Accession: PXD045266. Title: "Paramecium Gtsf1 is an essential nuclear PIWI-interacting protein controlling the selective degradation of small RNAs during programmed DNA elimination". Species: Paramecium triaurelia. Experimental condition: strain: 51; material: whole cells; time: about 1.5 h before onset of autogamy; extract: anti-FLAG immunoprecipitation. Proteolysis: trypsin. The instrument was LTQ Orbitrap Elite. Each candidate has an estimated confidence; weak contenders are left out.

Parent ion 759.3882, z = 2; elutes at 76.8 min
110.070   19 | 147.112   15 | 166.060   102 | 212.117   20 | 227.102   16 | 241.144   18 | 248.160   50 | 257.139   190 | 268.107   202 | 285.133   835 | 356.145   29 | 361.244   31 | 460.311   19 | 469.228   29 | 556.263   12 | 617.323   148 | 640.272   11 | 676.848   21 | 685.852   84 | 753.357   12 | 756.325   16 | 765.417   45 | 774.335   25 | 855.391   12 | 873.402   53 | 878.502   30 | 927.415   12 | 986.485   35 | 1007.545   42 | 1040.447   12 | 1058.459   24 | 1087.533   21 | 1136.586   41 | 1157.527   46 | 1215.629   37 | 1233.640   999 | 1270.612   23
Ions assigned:
y1 +K: 147.11
y2 +T: 248.16
y3 +L: 361.24
y4 +V: 460.31
y7 +SSM: 765.42
y8 +I: 878.50
y9 +E: 1007.55
y10 +E: 1136.59
y11 +P: 1233.64
y11++: 617.32
y12++ +H: 685.85
b2 +FH: 285.13
b5 +PEE: 640.27
b6 +I: 753.36
b8 +SS: 927.42
b9 +M: 1058.46
b10 +V: 1157.53
b11 +L: 1270.61
y11-H2O: 1215.63
y12-H2O++: 676.85
b9-H2O: 1040.45
a2: 257.14
internal PE: 227.10
internal PEE: 356.15
internal PEEI: 469.23
internal PEEIS: 556.26
Imm-H: 110.07
Peptide call: FHPEEISSMVLTK
Confidence in the match: 0.99
Alternatives: none
Modified residues: none
Precursor mass error: +1.5 ppm
Matched intensity: 85%
Order not fixed by the main ion series: none